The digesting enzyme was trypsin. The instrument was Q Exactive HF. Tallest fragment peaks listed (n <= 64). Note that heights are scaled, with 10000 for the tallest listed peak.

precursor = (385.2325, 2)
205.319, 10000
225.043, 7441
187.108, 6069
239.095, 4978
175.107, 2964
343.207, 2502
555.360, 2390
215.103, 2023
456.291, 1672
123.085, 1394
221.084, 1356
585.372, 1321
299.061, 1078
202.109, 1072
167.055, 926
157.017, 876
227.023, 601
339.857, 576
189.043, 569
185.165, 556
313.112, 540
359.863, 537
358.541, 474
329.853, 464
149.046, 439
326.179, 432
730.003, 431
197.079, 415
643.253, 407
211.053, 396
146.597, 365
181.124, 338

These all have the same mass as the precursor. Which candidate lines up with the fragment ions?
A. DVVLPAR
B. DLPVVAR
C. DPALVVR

Best fit: A
b and y ions matched to peaks: 4 for A, 0 for B and 0 for C.

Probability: 95%
Labelled peaks: 187.108 a(2), 343.207 y(3), 555.360 y(5), 215.103 b(2), 456.291 y(4), 326.179 y(3)-NH3